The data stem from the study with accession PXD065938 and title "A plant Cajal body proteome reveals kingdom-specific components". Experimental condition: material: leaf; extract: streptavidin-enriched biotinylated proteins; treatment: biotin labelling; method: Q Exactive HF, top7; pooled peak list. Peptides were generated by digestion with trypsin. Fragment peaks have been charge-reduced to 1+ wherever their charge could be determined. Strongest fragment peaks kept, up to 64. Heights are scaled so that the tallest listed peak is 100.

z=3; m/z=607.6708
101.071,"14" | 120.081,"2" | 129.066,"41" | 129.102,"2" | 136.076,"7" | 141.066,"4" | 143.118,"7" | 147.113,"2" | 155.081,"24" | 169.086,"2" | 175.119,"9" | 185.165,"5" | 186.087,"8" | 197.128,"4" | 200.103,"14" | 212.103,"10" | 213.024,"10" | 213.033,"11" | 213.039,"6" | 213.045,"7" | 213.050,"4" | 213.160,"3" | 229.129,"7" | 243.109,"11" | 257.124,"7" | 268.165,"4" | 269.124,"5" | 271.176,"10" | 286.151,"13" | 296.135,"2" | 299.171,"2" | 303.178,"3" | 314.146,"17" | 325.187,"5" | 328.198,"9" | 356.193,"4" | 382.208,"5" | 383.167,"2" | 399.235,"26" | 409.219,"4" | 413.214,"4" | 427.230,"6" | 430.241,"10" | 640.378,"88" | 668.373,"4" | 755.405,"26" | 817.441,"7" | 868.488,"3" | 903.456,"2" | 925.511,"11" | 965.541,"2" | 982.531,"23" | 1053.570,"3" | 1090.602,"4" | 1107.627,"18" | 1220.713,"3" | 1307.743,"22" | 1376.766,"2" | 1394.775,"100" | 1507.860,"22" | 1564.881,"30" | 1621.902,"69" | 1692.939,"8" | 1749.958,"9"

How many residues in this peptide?
The peptide has 19 residues.

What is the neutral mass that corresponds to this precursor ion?
1819.991 Da, which is the difference m/z − 1.00728 multiplied by 3.

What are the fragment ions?
* 101.071 = a(2)
* 129.066 = b(2)
* 175.119 = y(1)
* 186.087 = internal GAG
* 197.128 = internal PV
* 200.103 = b(3)
* 229.129 = y(2)-NH3
* 243.109 = internal GAGG
* 257.124 = b(4)
* 286.151 = a(5)
* 296.135 = b(5)-H2O
* 299.171 = internal AGGI
* 314.146 = b(5)
* 399.235 = a(6)
* 409.219 = b(6)-H2O
* 413.214 = y(4)-NH3
* 427.230 = b(6)
* 430.241 = y(4)
* 640.378 = y(6)
* 755.405 = y(7)
* 1090.602 = y(10)-NH3
* 1107.627 = y(10)
* 1220.713 = y(11)
* 1307.743 = y(12)
* 1376.766 = y(13)-H2O
* 1394.775 = y(13)
* 1507.860 = y(14)
* 1564.881 = y(15)
* 1621.902 = y(16)
* 1692.939 = y(17)
* 1749.958 = y(18)

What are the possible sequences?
{"AGAGGISSLPVRDPLPSAR": 0.99}

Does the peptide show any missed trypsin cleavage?
1; cleavage was missed after R12.

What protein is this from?
Uncharacterized protein LOC104218542 (LOC104218542, A0A1U7VR03, Nicotiana sylvestris), residues 96 to 114 (shared; other genes: 2).